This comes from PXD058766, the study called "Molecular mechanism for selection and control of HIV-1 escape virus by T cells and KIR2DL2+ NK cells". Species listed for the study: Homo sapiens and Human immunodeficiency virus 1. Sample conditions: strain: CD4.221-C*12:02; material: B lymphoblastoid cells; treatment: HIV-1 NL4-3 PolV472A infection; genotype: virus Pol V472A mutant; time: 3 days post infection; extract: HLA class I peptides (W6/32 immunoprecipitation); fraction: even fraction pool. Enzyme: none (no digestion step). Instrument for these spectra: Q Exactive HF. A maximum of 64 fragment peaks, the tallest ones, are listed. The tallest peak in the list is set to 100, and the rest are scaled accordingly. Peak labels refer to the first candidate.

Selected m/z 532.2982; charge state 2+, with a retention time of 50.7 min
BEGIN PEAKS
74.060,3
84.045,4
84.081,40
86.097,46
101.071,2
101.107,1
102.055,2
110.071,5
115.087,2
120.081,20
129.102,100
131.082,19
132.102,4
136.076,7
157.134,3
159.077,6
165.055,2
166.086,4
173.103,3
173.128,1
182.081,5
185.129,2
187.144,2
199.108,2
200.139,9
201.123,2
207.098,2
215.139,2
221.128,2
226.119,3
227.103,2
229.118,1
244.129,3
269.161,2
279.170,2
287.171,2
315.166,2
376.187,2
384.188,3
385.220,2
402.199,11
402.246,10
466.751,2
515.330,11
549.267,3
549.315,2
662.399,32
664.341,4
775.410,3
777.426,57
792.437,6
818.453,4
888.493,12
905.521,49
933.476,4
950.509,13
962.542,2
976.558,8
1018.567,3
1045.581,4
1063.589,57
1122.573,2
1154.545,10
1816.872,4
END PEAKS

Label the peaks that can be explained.
132.102 is y1 +L, 402.246 is y3 +RN, 515.330 is y4 +I, 662.399 is y5 +F, 777.426 is y6 +D, 905.521 is y7 +K, 976.558 is y8 +A, 159.077 is b2 +SA, 287.171 is b3 +K, 402.199 is b4 +D, 549.267 is b5 +F, 818.453 is b7 +IR, 466.751 is b8(2+) +N, 229.118 is y2-17, 385.220 is y3-17, 888.493 is y7-17, 269.161 is b3-18, 384.188 is b4-18, 131.082 is a2, 1063.589 is prec, 200.139 is internal AK, 244.129 is internal KD, 315.166 is internal AKD, 376.187 is internal DFI, 84.081 is imm(K-17), 86.097 is imm(L/I), 101.107 is imm(K), 120.081 is imm(F)

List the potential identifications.
SAKDFIRNL (0.99)

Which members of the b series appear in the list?
b2, b3, b4, b5, b7 and b8.